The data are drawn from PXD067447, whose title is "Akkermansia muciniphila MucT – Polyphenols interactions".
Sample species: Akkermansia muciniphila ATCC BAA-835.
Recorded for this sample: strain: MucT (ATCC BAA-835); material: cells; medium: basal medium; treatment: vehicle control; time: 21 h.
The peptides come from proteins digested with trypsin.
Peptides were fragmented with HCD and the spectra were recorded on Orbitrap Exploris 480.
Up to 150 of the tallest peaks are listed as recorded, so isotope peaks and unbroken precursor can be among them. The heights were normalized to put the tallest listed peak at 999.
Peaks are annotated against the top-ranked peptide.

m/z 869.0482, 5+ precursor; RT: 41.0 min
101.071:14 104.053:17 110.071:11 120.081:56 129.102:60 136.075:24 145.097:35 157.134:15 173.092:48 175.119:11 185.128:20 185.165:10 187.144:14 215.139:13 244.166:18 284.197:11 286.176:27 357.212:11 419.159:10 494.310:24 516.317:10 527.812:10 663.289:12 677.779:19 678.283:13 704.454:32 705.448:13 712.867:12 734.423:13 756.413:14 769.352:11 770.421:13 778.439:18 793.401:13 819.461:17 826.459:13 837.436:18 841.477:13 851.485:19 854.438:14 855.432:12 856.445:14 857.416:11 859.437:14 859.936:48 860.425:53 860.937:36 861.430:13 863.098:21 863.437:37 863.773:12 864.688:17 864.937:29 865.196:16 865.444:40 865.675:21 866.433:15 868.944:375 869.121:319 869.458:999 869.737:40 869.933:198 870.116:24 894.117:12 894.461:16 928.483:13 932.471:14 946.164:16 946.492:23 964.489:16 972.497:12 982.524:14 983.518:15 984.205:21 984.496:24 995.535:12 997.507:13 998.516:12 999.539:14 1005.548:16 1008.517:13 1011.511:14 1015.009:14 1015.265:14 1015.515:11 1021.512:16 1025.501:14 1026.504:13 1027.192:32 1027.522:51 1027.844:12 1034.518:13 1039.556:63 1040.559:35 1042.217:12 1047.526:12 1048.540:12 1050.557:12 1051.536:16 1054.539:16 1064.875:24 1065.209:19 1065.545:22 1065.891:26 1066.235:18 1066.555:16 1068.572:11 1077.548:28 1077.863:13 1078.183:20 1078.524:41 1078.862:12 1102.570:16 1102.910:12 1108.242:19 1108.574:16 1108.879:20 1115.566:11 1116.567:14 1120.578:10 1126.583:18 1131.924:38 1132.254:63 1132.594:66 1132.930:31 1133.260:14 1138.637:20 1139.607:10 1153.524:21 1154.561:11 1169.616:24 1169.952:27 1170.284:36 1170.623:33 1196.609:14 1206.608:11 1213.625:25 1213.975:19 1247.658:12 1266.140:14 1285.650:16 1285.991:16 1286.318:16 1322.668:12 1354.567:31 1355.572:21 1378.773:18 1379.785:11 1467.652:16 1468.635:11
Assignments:
516.317 y5
778.439 y7
1378.773 y12
928.483 y16^2
1108.242 y29^3
1131.924 y30^3
1169.616 y31^3
173.092 b2
286.176 b3
357.212 b4
129.102 y1-H2O
1068.572 y19-H2O^2
145.097 a2
865.444 parent-H2O^5
101.071 Q immonium
104.053 M immonium
110.071 H immonium
136.075 Y immonium
1108.574 y29^3 iso1
1132.254 y30^3 iso1
1132.594 y30^3 iso2
1132.930 y30^3 iso3
1169.952 y31^3 iso1
1170.284 y31^3 iso2
1170.623 y31^3 iso3
1379.785 y12 iso1
Peptide matches:
  TAIAMDTMIAQAEQNRLAEEGKLPDHQPLYNIYVAIGQK | about even, 60%
Neutral mass: 4340.205 Da